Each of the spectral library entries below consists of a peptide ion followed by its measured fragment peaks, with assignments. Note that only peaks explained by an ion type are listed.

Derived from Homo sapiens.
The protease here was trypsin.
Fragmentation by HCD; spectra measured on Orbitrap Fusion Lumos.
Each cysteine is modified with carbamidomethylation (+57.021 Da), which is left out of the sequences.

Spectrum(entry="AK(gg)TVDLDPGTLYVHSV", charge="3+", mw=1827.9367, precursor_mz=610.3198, m_z=np.array([155.081,201.123,205.118,229.117,314.182,342.178,477.758,486.762,514.294,604.310,629.325,717.402,742.405,818.433,857.439,875.456,954.511,972.509]), i=np.array([239,200,198,358,268,726,858,890,217,530,543,361,309,355,1000,235,533,549]), assignment=["int(PG)","int(TV)","y2","int(DL)","b2","y3","y9-H2O 2+","y9 2+","b4","y5","b5","y6","b6","y7","b7","y8","y9-H2O","y9"])
ID confidence: secure

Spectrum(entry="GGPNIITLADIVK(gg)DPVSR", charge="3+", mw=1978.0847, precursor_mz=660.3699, m_z=np.array([212.103,422.203,439.227,457.758,458.272,573.302,815.436,837.469,894.496,894.998,914.508,1213.639,1326.738]), i=np.array([343,473,410,261,1000,527,920,208,273,334,896,401,340]), assignment=["b3","b5-NH3","b5","y7 2+","y4","y5","y6","b9","b17-NH3 2+","b17-NH3 2+ isotope","y7","y10","y11"])
ID confidence: secure